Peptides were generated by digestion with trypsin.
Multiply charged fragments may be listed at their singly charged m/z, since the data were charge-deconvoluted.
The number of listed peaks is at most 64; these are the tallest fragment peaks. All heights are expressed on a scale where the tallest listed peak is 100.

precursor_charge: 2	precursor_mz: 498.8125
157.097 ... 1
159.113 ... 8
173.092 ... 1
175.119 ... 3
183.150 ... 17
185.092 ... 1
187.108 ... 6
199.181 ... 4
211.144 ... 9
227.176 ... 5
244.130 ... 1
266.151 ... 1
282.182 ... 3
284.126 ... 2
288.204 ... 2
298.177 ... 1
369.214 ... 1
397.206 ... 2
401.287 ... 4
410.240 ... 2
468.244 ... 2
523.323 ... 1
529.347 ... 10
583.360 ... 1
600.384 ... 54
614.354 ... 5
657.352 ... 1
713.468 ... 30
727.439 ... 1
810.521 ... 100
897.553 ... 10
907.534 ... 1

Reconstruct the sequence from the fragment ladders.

Precursor (2+) at m/z 498.8125: neutral mass 995.610 Da.

For the y series, read from the C-terminus and start from water plus a proton (19.018):
y1 175.119: +156.101 = R
y2 288.204: +113.085 = L/I
y3 401.287: +113.083 = L/I
y4 529.347: +128.060 = Q
y5 600.384: +71.037 = A
y6 713.468: +113.084 = L/I
y7 810.521: +97.053 = P
y8 897.553: +87.032 = S
Spacing between the final y ion and MH+: 99.06 = V

The peptide assignment is VSPLAQLLR, for which the calculated mass is 995.613 Da. The ladders do not distinguish L from I.

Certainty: 99%
Ions assigned: 175.119 y1 | 288.204 y2 | 401.287 y3 | 529.347 y4 | 600.384 y5 | 713.468 y6 | 810.521 y7 | 897.553 y8 | 187.108 b2 | 583.360 y5-NH3 | 266.151 b3-H2O | 159.113 a2 | 157.097 internal SP-CO | 183.150 internal PL-CO | 185.092 internal SP | 199.181 internal LL-CO | 211.144 internal PL | 227.176 internal LL | 282.182 internal PLA | 298.177 internal SPL | 369.214 internal SPLA | 410.240 internal PLAQ | 523.323 internal PLAQL